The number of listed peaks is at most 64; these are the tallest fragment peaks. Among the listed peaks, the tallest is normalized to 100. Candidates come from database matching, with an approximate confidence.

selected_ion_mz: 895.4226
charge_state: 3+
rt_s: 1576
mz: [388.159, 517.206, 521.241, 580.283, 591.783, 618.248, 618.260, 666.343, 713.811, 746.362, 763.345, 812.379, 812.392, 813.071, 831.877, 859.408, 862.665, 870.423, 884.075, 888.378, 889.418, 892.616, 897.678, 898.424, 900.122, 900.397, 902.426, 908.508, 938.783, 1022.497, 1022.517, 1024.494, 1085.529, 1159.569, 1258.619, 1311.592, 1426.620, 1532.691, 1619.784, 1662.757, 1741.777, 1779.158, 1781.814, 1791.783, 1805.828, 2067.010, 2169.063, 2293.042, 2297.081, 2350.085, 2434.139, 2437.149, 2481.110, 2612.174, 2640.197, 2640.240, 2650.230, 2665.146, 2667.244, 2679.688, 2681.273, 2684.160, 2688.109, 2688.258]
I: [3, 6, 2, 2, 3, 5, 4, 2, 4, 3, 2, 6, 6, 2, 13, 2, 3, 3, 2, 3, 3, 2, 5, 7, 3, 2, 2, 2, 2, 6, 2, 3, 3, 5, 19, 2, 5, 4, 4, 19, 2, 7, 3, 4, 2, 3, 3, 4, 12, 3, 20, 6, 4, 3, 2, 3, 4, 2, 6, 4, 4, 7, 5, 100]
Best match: SYHETGEIHKEDVHPYQIEGMGK (prob. 0.99)
Share of listed intensity explained: 38%; Bond coverage: 13 of 22; Observed mass: 2683.246 Da; Residues whose order the peaks leave open: S1-Y2, G6-K10, P15-I18, G22-K23
Explained peaks: 388.159: b3 | 517.206: b4 | 521.241: y5 | 580.283: y10²⁺ | 591.783: b10²⁺ | 618.248: b5 | 713.811: b12²⁺ | 763.345: b13²⁺ | 831.877: b14²⁺ | 889.418: p-H2O³⁺ | 1022.497: y9 | 1159.569: y10 | 1258.619: y11 | 1311.592: b11 | 1426.620: b12 | 1662.757: b14 | 1741.777: b15-H2O | 2067.010: y18 | 2293.042: b19 | 2297.081: y20 | 2350.085: b20 | 2434.139: y21 | 2481.110: b21

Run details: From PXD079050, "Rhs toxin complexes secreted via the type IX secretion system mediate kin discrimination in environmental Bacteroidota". The sample is from Chryseobacterium nematophagum. Conditions of this sample: material: culture supernatant (secreted proteins); time: overnight culture; extract: TCA precipitation. The proteins underwent trypsin digestion. Note that the instrument was timsTOF HT.